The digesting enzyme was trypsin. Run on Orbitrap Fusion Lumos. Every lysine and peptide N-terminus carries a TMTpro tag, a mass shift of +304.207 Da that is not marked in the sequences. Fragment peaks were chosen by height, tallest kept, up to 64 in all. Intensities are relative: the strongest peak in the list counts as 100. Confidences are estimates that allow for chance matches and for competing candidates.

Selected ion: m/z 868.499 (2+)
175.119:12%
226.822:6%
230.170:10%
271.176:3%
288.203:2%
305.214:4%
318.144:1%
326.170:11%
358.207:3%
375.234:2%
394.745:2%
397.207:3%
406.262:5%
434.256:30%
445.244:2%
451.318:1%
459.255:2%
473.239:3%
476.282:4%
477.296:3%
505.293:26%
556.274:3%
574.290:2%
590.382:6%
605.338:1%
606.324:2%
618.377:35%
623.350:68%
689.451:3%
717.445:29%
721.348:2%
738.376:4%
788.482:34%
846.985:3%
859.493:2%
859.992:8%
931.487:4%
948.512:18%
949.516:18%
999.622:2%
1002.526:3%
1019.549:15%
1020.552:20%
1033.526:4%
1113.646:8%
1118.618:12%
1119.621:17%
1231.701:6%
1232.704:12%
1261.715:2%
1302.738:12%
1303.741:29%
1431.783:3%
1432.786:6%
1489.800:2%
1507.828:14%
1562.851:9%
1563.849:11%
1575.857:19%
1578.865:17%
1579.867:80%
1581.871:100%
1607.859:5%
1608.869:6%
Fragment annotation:
175.119: y1 +R
288.203: y2 +L
375.234: y3 +S
476.282: y4 +T
623.350: y5 +F
738.376: y6 +D
948.512: y8 +PL
1019.549: y9 +A
1118.618: y10 +V
1231.701: y11 +L
1302.738: y12 +A
434.256: b1 +E
505.293: b2 +A
618.377: b3 +L
717.445: b4 +V
788.482: b5 +A
1113.646: b8 +PLD
271.176: y2-NH3
358.207: y3-NH3
459.255: y4-NH3
605.338: y5-H2O
606.324: y5-NH3
721.348: y6-NH3
931.487: y8-NH3
1002.526: y9-NH3
406.262: a1
477.296: a2
590.382: a3
689.451: a4
859.493: precursor-H2O^2
859.992: precursor-NH3^2
326.170: PLD internal
397.207: APLD internal
473.239: PLDF internal
574.290: PLDFT internal
305.214: whole tag
949.516: y8+i
Match: EALVAPLDFTSLR (confidence 0.99)
Theoretical neutral mass: 1734.9841 Da; Share of listed intensity explained: 51%; Cleavages seen: 11 of 12; Residues the ladder does not order: P6-L7